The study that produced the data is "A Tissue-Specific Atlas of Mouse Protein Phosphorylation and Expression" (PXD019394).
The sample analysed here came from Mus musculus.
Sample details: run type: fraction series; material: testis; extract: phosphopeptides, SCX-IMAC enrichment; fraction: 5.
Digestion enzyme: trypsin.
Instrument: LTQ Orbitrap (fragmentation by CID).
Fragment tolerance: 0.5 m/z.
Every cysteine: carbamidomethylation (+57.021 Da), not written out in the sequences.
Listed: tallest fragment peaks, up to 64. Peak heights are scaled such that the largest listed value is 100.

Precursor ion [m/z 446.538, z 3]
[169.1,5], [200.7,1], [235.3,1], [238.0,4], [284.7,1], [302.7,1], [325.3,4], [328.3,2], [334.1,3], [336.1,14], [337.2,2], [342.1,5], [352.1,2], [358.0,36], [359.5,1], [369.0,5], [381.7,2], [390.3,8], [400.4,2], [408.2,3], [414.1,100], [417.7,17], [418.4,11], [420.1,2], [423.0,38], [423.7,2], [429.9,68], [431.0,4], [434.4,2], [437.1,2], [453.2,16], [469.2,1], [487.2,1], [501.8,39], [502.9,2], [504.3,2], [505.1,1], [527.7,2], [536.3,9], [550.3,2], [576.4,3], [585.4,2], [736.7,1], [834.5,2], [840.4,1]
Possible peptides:
* APS[Phospho]PAPAVS[Phospho]PKR 99%
Mods: phosphorylation on S3 and phosphorylation on S9 | Elemental formula: C52H90N16O21P2 | Monoisotopic mass: 1336.5942 Da | Bond coverage: 5 of 11 | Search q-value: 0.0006 | Protein match: Splicing factor, arginine/serine-rich 19 (Scaf1, Q5U4C3) | Residues: 674-685
Fragment matches:
414.1  precursor-98^3
501.8  y9^2
423.0  y11^3
358.0  y10-98^3
417.7  y7^2
453.2  y8^2
336.1  b3
536.3  y10-98^2
169.1  b2
238.0  b3-98
576.4  y10-18^2
550.3  y4-17
840.4  b9-98